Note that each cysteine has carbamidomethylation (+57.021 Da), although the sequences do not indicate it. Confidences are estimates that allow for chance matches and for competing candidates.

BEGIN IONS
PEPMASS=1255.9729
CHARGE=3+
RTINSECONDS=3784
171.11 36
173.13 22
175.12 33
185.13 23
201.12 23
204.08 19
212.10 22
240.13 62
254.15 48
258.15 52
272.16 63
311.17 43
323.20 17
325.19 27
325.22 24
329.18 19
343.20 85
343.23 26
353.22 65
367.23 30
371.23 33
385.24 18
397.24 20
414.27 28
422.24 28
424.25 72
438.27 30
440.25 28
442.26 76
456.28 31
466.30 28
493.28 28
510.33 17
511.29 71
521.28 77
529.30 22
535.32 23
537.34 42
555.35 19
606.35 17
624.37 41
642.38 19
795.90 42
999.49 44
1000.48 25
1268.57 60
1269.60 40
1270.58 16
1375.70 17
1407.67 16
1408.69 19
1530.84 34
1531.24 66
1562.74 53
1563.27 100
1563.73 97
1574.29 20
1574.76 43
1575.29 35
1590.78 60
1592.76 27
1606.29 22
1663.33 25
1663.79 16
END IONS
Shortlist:
- VASIALSPNVSAQIFM[Oxidation]GLM[Oxidation]VNPPKPGDISYDQFAR: 90%
Modified residues: oxidation on M16 and oxidation on M19 | Theoretical neutral mass: 3764.8906 Da | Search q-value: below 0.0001 | Protein match: Glutamate--glyoxylate aminotransferase 1 (GGAT1, Q9LR30) | Protein positions: 320-354 | Taxon: Arabidopsis thaliana | Neutral mass: 3764.897 Da | Order not shown by the fragments: V1-A2, P8-V10, S11-N21, P22-K24, P25-D27, I28-D31, Q32-A34
Fragment matches:
ion	m/z
b2	171.11
y1	175.12
b3-H2O	240.13
ASI-H2O internal	254.15
b3	258.15
ASI internal	272.16
PNV internal	311.17
PPK internal	323.20
ASIA internal	343.20
a4	343.23
b4-H2O	353.22
b4	371.23
SIAL internal	385.24
a5	414.27
b5-H2O	424.25
b5	442.26
y4	521.28
b6-H2O	537.34
b6	555.35
b7-H2O	624.37
b7	642.38
y14++	795.90
y8	999.49
y11	1268.57
b27-NH3++	1375.70
y25++	1407.67
y28++	1562.74
y14	1590.78
y29++	1606.29

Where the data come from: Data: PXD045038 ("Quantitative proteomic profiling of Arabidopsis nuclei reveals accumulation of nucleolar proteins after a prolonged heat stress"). The sample analysed here came from Arabidopsis thaliana. Sample details: strain: Col-0; material: seedling nuclei; time: 15-day-old seedlings; medium: MS medium with 1% sucrose; extract: nuclear protein extract. Digested with trypsin. Data were collected on Q Exactive Plus.